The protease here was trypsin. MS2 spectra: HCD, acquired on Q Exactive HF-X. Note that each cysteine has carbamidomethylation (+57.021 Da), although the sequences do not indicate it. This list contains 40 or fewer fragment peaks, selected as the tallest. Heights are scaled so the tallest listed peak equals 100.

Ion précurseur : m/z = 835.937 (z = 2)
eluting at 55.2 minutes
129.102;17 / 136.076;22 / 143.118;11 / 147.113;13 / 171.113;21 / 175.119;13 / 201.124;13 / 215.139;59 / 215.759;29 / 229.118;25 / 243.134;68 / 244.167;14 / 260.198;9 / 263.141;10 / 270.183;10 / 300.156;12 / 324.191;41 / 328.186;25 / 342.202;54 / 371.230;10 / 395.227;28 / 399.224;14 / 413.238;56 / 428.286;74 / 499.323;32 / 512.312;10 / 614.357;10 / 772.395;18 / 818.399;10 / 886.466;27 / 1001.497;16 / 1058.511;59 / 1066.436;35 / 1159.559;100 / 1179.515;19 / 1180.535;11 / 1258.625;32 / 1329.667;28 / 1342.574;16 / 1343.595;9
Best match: EIVAVTGDGTNDAPALK (0.99)
Elemental formula: C71H119N19O27; Monoisotopic mass: 1669.8523 Da; Share of listed intensity explained: 74%; Cleavages seen: 12 of 16; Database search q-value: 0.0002; Measured neutral mass: 1669.859 Da; Residues whose order the peaks leave open: E1-I2, G9-N11, P14-A15
Peak identities: 147.113 = y1, 260.198 = y2, 428.286 = y4, 499.323 = y5, 614.357 = y6, 886.466 = y9, 1001.497 = y10, 1058.511 = y11, 1159.559 = y12, 1258.625 = y13, 1329.667 = y14, 243.134 = b2, 342.202 = b3, 413.238 = b4, 512.312 = b5, 129.102 = y1-H2O, 324.191 = b3-H2O, 395.227 = b4-H2O, 215.139 = a2, 143.118 = internal VA-CO, 171.113 = internal VA, 201.124 = internal VT, 270.183 = internal VAV, 371.230 = internal VAVT